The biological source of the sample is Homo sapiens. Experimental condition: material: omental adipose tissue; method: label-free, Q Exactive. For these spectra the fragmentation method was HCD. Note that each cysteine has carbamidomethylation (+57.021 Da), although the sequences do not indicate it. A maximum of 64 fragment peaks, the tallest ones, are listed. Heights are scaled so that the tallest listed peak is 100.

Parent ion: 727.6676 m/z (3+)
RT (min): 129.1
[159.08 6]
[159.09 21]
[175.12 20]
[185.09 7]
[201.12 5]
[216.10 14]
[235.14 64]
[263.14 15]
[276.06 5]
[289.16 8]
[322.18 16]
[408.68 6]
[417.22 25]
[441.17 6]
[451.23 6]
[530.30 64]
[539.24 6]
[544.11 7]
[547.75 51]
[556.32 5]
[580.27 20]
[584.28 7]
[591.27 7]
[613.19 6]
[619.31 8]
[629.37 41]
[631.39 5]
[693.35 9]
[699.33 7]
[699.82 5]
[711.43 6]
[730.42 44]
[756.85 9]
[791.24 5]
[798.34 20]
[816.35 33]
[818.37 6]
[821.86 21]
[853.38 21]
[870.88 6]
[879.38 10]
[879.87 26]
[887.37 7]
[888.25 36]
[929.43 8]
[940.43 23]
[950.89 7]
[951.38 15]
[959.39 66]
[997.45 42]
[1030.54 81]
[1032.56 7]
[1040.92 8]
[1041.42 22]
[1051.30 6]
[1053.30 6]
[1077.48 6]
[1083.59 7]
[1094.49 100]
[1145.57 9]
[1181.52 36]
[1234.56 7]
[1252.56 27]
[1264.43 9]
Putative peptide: SAGAEGSGQALASPGSCLEEFR
Match probability: 0.99
Modified residues: only the fixed ones; Formula: C89H141N27O35S; Theoretical neutral mass: 2179.9804 Da; Matched intensity: 39%; Precursor neutral mass: 2179.981 Da
Peak assignments: 159.08 [b(2)], 175.12 [y(1)], 216.10 [b(3)], 322.18 [y(2)], 451.23 [y(3)], 539.24 [y(9)-NH3^2], 547.75 [y(9)^2], 580.27 [y(4)], 591.27 [y(10)^2], 693.35 [y(5)], 798.34 [b(10)-H2O], 816.35 [b(10)], 853.38 [y(6)], 929.43 [b(11)], 940.43 [y(7)], 997.45 [y(8)], 1077.48 [y(9)-NH3], 1094.49 [y(9)], 1181.52 [y(10)], 1234.56 [y(11)-H2O], 1252.56 [y(11)]